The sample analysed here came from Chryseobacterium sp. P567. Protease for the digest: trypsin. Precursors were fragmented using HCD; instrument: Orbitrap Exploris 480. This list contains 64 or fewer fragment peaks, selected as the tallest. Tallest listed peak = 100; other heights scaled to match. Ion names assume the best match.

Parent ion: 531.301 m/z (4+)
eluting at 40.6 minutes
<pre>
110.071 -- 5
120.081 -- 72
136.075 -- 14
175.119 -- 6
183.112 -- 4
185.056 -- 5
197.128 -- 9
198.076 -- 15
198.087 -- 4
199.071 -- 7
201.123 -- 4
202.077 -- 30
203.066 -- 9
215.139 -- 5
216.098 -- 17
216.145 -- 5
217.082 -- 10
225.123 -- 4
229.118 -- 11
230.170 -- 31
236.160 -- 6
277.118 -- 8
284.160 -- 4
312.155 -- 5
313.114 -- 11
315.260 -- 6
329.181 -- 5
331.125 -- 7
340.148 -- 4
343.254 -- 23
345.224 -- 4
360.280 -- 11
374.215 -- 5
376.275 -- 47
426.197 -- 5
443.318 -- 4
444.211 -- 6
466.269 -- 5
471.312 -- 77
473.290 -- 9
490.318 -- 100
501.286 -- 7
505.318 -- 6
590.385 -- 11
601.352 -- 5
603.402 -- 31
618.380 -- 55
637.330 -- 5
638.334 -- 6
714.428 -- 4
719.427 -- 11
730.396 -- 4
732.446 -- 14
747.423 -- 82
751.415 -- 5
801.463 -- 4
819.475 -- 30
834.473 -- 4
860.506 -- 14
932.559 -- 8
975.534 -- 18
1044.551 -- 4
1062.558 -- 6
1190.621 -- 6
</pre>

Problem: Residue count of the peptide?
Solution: Its length is 14 residues.

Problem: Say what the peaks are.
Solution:
mz,ion
376.275,y1 +K(+229.16)
490.318,y2 +N
603.402,y3 +I
732.446,y4 +E
819.475,y5 +S
932.559,y6 +L
343.254,b1 +(+229.16)-I
471.312,b2 +Q
618.380,b3 +F
747.423,b4 +E
860.506,b5 +L
975.534,b6 +D
1062.558,b7 +S
1190.621,b8 +Q
473.290,y2-NH3
714.428,y4-H2O
801.463,y5-H2O
601.352,b3-NH3
730.396,b4-NH3
1044.551,b7-H2O
315.260,a1
443.318,a2
590.385,a3
719.427,a4
183.112,internal-LS-H2O
185.056,internal-DS-H2O
198.087,internal-SQ-H2O
199.071,internal-SE-H2O
201.123,internal-LS
203.066,internal-DS
216.098,internal-SQ
217.082,internal-SE
229.118,internal-LD
277.118,internal-FE
313.114,internal-DSQ-H2O
329.181,internal-SQL
331.125,internal-DSQ
444.211,internal-LDSQ
120.081,imm(F)
230.170,intact tag

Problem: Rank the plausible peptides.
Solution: (+229.16)-IQFELDSQLSEINK(+229.16)
How sure: confident, 99%
Could also be: n/a

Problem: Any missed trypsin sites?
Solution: Zero.